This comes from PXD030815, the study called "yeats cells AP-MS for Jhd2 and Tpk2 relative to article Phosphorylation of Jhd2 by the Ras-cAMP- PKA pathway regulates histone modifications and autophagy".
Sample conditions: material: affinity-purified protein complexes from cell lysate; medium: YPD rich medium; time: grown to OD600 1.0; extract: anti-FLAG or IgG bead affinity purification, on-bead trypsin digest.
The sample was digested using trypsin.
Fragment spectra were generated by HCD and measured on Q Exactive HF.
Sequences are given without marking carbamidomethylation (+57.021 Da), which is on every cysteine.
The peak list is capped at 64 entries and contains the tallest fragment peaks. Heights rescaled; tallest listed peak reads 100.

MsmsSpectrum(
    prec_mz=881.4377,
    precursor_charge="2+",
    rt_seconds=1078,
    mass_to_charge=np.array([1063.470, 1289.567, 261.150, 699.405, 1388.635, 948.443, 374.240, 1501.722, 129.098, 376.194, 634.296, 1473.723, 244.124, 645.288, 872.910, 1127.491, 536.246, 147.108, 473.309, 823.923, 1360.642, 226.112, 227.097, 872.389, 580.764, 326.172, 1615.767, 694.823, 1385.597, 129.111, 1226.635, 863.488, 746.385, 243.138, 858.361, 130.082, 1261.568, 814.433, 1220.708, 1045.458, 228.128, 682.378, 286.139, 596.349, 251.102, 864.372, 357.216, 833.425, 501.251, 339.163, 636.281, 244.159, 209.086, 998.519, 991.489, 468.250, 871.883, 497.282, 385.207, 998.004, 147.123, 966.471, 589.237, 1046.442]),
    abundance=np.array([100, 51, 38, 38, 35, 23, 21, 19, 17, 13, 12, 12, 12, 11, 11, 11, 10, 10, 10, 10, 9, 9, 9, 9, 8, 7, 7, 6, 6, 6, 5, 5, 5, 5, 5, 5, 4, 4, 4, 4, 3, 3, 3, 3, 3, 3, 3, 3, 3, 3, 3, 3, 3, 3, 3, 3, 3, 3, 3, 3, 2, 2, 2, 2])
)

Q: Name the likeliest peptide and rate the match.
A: DYTRPISDDPEVINK
Match confidence: confident
Other possibilities: none in contention

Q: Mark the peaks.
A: a2 251.102; int. PEV 326.172; y3-NH3 357.216; y3 374.240; y4 473.309; b4 536.246; b10++ 580.764; b11-H2O++ 636.281; b11++ 645.288; y6-NH3 682.378; b12++ 694.823; y6 699.405; b6 746.385; y7 814.433; y14++ 823.923; b7 833.425; b8 948.443; b9-H2O 1045.458; b9-NH3 1046.442; b9 1063.470; y11 1226.635; a11 1261.568; b11 1289.567; a12 1360.642; b12 1388.635; a13 1473.723; b13 1501.722; b14 1615.767

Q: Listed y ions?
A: y3, y4, y6, y7, y11 and y14.

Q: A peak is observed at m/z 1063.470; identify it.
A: It is b9 at m/z 1063.470: the first 9 residues (DYTRPISDD), charge 1+.

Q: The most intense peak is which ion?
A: m/z 1063.470 is b9: the first 9 residues (DYTRPISDD), charge 1+.

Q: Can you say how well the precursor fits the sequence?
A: Compared with the calculated m/z (881.4363), the error amounts to +1.6 ppm.